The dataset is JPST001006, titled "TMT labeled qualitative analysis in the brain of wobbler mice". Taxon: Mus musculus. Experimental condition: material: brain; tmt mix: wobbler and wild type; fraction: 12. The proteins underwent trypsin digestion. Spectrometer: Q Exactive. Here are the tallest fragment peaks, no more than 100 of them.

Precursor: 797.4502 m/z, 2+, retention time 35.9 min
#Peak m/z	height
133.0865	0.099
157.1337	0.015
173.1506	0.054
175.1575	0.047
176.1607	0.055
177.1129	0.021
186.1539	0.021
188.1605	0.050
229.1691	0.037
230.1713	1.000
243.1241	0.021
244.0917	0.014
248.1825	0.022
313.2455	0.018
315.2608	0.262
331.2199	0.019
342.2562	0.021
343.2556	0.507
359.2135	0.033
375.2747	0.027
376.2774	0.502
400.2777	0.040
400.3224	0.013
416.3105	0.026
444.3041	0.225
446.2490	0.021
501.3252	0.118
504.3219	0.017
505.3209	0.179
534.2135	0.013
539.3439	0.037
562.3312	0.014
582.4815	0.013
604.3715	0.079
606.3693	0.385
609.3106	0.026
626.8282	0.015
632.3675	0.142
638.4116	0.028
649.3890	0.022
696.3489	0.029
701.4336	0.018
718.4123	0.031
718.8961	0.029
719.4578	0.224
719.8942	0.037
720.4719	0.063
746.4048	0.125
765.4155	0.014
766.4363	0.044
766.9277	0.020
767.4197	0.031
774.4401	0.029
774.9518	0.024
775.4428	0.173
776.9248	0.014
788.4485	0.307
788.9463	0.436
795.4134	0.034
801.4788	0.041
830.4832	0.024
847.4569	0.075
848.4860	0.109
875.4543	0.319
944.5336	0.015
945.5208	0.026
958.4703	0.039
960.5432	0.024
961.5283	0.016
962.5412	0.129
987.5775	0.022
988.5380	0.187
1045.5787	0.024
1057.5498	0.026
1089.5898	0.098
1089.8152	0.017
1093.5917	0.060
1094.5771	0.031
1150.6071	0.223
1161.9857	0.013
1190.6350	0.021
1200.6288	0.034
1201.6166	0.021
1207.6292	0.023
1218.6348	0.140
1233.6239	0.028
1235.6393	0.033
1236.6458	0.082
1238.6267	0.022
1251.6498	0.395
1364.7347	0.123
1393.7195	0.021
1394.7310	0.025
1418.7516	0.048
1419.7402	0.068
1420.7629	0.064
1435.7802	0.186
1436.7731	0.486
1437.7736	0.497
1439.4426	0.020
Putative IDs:
1) (tmt)-LTGMNEITEK(tmt)	0.99
Chemical formula: C63[13C]8H122N14[15N]2O22S; Taxon: Mus musculus; Precursor neutral mass: 1592.886 Da; Order not fixed by the main ion series: none
Peak labels: 230.1713 whole tag; 244.0917 int. NE; 315.2608 a1; 343.2556 b1; 376.2774 y1; 416.3105 a2; 444.3041 b2; 501.3252 b3; 505.3209 y2; 604.3715 a4; 606.3693 y3; 632.3675 b4; 718.4123 a5; 719.4578 y4; 746.4048 b5; 788.4485 prec-H2O++; 788.9463 prec-NH3++; 830.4832 y5-H2O; 847.4569 a6; 875.4543 b6; 944.5336 y6-H2O; 945.5208 y6-NH3; 960.5432 a7; 962.5412 y6; 988.5380 b7; 1089.5898 b8; 1093.5917 y7; 1150.6071 y8; 1190.6350 a9; 1200.6288 b9-H2O; 1218.6348 b9; 1251.6498 y9
Probable second peptide in the scan: (tmt)-ESYSVYVYK(tmt)/2 at m/z 798.44, with 446.2490 b2; 539.3439 y2; 609.3106 b3; 638.4116 y3; 696.3489 b4; 795.4134 b5; 801.4788 y4; 958.4703 b6; 987.5775 y6; 1057.5498 b7